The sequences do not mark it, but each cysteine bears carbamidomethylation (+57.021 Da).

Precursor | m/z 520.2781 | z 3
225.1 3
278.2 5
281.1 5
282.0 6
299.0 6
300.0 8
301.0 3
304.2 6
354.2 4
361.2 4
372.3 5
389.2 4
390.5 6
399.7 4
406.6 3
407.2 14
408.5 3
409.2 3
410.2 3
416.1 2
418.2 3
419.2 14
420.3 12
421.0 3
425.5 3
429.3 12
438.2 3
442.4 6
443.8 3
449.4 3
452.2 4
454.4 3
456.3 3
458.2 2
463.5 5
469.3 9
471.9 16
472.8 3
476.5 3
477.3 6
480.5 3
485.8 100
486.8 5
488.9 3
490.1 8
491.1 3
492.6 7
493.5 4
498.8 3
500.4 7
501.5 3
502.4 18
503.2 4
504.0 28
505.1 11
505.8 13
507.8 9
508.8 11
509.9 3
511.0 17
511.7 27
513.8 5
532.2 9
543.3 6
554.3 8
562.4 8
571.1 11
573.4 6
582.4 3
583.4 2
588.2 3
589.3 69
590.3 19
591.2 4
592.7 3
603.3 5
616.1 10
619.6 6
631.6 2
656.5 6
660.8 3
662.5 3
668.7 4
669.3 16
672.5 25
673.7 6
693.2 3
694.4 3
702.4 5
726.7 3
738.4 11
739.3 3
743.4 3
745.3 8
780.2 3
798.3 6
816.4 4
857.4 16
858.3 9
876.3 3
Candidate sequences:
* RVDTALSNIGLDER, 0.99
Error: +0.9 ppm; Share of listed intensity explained: 34%; Cleavages seen: 7 of 13; Protein: phosphoenolpyruvate carboxylase (KP509_13G014900, A0A8T2TFL7); Protein's organism: Ceratopteris richardii
Peak labels:
  304.2 y2+
  419.2 y3+
  429.3 b8++
  485.8 b9++
  508.8 y9++
  532.2 y4+
  543.3 b5+
  589.3 y5+
  590.3 y5+ iso1
  702.4 y6+
  743.4 b7+
  816.4 y7+
  857.4 b8+
  858.3 b8+ iso1

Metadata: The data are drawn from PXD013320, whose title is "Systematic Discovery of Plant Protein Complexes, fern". The sample was sourced from Ceratopteris richardii. Experimental condition: run type: fraction series; material: frond extract; extract: native extract, size exclusion chromatography. Protein cleavage by trypsin. Source instrument: Orbitrap Fusion. Fragment masses are of low resolution, good to about 0.5 m/z.